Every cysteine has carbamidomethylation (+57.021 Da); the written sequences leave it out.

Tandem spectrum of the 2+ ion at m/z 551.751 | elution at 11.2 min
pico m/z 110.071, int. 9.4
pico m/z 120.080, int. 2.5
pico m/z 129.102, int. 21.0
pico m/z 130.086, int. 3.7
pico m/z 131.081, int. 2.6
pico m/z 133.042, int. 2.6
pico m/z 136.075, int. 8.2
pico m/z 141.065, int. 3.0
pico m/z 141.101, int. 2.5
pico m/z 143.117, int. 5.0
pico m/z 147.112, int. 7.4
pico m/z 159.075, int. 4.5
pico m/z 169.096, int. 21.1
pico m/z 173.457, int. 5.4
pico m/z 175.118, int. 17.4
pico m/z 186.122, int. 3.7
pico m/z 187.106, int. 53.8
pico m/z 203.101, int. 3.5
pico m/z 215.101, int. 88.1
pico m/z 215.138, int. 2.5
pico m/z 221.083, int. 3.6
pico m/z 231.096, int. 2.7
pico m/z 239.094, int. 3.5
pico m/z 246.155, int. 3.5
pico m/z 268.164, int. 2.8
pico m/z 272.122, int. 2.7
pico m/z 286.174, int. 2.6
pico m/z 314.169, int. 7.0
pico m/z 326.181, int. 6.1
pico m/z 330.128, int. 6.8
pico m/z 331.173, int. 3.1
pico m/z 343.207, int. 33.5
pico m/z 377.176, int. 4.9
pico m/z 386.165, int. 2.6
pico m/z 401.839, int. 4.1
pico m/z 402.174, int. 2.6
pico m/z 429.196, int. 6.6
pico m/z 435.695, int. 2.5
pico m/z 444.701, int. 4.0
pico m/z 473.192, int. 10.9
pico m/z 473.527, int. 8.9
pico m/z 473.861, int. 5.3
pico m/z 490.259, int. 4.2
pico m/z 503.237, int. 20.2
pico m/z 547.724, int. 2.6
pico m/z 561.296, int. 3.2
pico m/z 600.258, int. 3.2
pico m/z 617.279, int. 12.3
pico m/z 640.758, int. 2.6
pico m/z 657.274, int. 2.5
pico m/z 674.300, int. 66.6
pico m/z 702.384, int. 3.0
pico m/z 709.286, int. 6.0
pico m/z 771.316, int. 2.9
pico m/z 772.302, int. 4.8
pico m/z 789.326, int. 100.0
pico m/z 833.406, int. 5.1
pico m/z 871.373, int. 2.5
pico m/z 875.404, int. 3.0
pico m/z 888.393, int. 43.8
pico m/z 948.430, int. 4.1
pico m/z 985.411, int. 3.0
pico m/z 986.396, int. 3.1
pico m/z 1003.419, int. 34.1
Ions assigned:
- y1 +R, 175.118
- y2 +A, 246.155
- y3 +P, 343.207
- y4 +C, 503.237
- y5 +N, 617.279
- y6 +G, 674.300
- y7 +D, 789.326
- y8 +V, 888.393
- y8^2+, 444.701
- y9 +D, 1003.419
- b2 +VD, 215.101
- b3 +V, 314.169
- b4 +D, 429.196
- b6 +GN, 600.258
- y3-NH3, 326.181
- y6-NH3, 657.274
- y7-H2O, 771.316
- y7-NH3, 772.302
- y7-H2O^2+, 386.165
- y8-NH3, 871.373
- y8-H2O^2+, 435.695
- y9-H2O, 985.411
- y9-NH3, 986.396
- a2, 187.106
- a3, 286.174
- internal PA-CO, 141.101
- internal PA, 169.096
- internal VDG, 272.122
- internal DVD, 330.128
- immonium C(cam), 133.042
Possible sequences: {"VDVDGNCPAR": "secure"}
Mods: only the fixed ones
Intensity explained: 77%
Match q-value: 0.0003
Measured neutral mass: 1101.487 Da

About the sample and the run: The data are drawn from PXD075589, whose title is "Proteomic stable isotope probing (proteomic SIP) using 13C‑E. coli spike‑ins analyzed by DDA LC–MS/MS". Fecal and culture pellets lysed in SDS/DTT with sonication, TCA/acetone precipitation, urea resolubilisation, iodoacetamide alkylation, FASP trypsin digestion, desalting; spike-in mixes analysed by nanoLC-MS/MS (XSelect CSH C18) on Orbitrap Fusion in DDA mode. The digesting enzyme was trypsin. Mass spectrometer: Orbitrap Fusion. Fragmentation method: HCD.